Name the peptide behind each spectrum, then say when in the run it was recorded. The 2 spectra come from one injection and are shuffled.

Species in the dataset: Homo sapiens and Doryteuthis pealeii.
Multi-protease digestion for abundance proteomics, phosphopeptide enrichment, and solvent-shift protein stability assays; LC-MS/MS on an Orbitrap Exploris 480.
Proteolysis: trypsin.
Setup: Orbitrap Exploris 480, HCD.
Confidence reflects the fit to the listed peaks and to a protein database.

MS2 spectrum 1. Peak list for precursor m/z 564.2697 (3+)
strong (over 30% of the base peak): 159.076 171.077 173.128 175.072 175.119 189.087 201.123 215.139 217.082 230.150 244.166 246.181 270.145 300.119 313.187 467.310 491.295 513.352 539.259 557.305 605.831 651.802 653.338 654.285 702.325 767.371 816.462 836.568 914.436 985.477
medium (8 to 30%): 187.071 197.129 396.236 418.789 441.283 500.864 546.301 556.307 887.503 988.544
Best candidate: SSITSETAFIDKS[Phospho]PK
Certainty: very high, 99%
Not ruled out: none
Matched peaks:
171.077	TS-H2O internal
173.128	SI-CO internal
175.072	b2
189.087	TS internal
197.129	IT-H2O internal
201.123	SI internal
215.139	IT internal
217.082	SE internal
244.166	y2
270.145	b3-H2O
313.187	y3-H3PO4
441.283	y4-H3PO4
539.259	y4
556.307	y5-H3PO4
651.802	y11(2+)
653.338	y12-H3PO4(2+)
654.285	y5
702.325	y12(2+)
767.371	y6
816.462	y7-H3PO4
887.503	y8-H3PO4
914.436	y7
985.477	y8
988.544	y9-H3PO4
Recorded at 58.1 min

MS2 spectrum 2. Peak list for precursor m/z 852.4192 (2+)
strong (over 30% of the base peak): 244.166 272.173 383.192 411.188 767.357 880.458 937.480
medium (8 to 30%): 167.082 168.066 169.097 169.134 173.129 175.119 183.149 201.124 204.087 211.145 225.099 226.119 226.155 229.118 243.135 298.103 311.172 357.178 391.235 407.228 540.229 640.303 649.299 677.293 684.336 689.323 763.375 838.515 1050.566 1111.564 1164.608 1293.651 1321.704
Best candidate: [Gln->pyro-Glu]-QADIENLGPVNYYPK
Certainty: very high, 99%
Not ruled out: none
Matched peaks:
201.124	DI-CO internal
226.155	y2-H2O
229.118	DI internal
243.135	IE internal
244.166	y2
298.103	b3
311.172	PVN internal
357.178	IEN internal
383.192	a4
407.228	y3
411.188	b4
540.229	b5
684.336	y5
767.357	b7
880.458	y7
937.480	y8
1050.566	y9
1164.608	y10
1293.651	y11
Recorded at 87.9 min